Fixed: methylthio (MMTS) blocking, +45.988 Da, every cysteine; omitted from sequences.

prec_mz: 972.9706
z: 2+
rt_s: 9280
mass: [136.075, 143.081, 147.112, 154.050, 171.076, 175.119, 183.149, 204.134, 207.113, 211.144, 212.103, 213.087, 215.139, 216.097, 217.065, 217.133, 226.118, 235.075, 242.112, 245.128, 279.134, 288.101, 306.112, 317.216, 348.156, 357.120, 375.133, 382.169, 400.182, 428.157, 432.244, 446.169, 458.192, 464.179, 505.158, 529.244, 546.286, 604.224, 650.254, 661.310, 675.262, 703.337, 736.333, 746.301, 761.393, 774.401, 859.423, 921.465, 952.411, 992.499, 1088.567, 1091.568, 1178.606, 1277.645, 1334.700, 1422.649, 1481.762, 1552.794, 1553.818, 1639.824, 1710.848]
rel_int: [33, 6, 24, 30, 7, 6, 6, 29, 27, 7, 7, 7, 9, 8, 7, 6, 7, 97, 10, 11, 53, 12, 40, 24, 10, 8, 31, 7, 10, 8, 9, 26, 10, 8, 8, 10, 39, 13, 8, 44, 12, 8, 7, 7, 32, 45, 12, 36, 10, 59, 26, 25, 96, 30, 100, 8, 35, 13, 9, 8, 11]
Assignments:
147.112	y1
171.076	b2-CH4SO
204.134	y2
217.065	b2-H2O
235.075	b2
242.112	b3-CH4SO
288.101	b3-H2O
306.112	b3
317.216	y3
375.133	b4-H2O
400.182	b5-CH4SO
432.244	y4
446.169	b5-H2O
464.179	b5
546.286	y5
650.254	b7-H2O
661.310	y6
703.337	b8-CH4SO
774.401	y7
921.465	y8
992.499	y9
1091.568	y10
1178.606	y11
1334.700	y13
1481.762	y14
1552.794	y15
1639.824	y16
1710.848	y17
Leading candidate: SM[Oxidation]ASAFGVSVAFLDNDLGK - 99%
PTMs: oxidation on M2 | Chemical formula: C85H133N21O29S | Precursor mass error: -1.7 ppm | Explained intensity: 66% | Backbone bonds with an ion: 16 of 18 | From protein: 26S proteasome regulatory subunit RPN7 (RPN7, Q06103) | Residues: 352-370 | Taxon: Saccharomyces cerevisiae | Measured neutral mass: 1943.927 Da | Residues whose order the peaks leave open: S1-M2, G7-V8

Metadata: Sample source (organism): Saccharomyces cerevisiae. Enzyme used for proteolysis: trypsin. Spectrometer: Q Exactive.